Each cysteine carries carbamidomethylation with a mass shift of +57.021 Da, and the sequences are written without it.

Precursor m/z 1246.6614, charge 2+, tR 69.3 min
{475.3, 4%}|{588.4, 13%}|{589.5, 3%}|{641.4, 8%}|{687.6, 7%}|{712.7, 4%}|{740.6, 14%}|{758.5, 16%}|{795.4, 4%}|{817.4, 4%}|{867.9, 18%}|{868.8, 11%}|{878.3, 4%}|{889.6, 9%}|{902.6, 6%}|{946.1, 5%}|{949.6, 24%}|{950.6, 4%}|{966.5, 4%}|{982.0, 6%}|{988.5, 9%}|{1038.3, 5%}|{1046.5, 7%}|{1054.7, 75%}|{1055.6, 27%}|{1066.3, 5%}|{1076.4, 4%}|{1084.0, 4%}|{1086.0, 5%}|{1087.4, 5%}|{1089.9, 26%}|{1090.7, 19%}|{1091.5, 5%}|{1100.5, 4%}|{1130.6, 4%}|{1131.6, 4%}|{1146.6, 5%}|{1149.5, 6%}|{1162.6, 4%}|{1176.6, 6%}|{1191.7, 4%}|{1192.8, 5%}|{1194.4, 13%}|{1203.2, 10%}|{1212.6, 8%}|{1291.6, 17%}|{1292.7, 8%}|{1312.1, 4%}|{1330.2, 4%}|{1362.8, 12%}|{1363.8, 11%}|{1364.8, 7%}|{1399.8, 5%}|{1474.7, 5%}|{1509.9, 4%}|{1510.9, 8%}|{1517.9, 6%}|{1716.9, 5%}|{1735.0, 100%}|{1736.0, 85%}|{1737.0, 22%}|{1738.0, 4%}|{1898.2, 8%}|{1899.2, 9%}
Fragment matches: 475.3 (y4), 588.4 (y5), 589.5 (y5 isotope), 687.6 (y6), 740.6 (b7-H2O), 758.5 (b7), 867.9 (y16(2+)), 889.6 (y8), 949.6 (y17(2+)), 966.5 (b9-NH3), 988.5 (y9), 1054.7 (y19(2+)), 1089.9 (y10 or y20(2+)), 1130.6 (b10), 1146.6 (y21(2+)), 1176.6 (y11), 1291.6 (y12), 1292.7 (y12 isotope), 1362.8 (y13), 1363.8 (y13 isotope), 1509.9 (y14), 1716.9 (y16-H2O), 1735.0 (y16), 1736.0 (y16 isotope), 1898.2 (y17), 1899.2 (y17 isotope)
Peptide: VTLAPLYPQFADSTVTTVIEQAK, confident, 99%
Elemental formula: C114H182N26O36
Calculated monoisotopic mass: 2491.3210 Da
Precursor mass error: -5.1 ppm
Matched intensity: 65%
Cleavages seen: 13 of 22
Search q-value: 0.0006
Taxon: Pseudomonas putida
Order taken from the database: V1-T2, L3-A4, P5-L6, P8-Q9, S13-T14, E20-K23

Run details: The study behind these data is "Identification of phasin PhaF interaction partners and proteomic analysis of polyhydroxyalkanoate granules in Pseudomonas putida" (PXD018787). The sample was taken from Pseudomonas putida KT2440. The sample: strain: KT2440; material: PHA granules; medium: M63 nitrogen-limited minimal medium with 15 mM sodium octanoate; time: 24 hours; extract: sucrose gradient granule isolation. The digesting enzyme was trypsin. Fragmentation: CID; instrument: LTQ Orbitrap Velos. Expect fragment mass errors of up to 0.5 m/z.